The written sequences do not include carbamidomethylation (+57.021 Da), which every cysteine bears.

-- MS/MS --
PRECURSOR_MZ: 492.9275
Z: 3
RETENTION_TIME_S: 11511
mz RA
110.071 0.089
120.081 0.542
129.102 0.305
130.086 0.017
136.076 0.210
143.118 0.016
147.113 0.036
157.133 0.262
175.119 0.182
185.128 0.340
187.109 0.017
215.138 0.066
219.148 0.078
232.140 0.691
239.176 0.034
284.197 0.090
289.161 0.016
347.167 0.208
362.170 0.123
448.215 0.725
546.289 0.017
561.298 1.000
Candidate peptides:
#1 LAVFDVDGVLTDGR | confident
Modifications: none | Monoisotopic mass: 1475.7620 Da | Precursor mass error: -0.9 ppm | Share of listed intensity explained: 84% | Backbone bonds with an ion: 8 of 13 | Stretches of unproven order: L1-A2, F4-D5, V6-V9
Identified fragments: 120.081 -> imm F | 157.133 -> a2 | 175.119 -> y1 | 185.128 -> b2 | 215.138 -> internal LT | 232.140 -> y2 | 284.197 -> b3 | 347.167 -> y3 | 362.170 -> internal VFD | 448.215 -> y4 | 546.289 -> b5 | 561.298 -> y5

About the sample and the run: The sample was prepared from Pseudomonas putida KT2440. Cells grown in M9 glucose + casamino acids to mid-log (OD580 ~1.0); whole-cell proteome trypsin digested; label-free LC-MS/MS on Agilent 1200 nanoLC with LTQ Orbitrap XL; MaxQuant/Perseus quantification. The sample: strain: PaW85 (KT2440 isogenic); material: whole cells; genotype: truA deletion; medium: M9 glucose + casamino acids; time: mid-log phase. Proteolytic enzyme: trypsin. Instrument of acquisition: LTQ Orbitrap XL.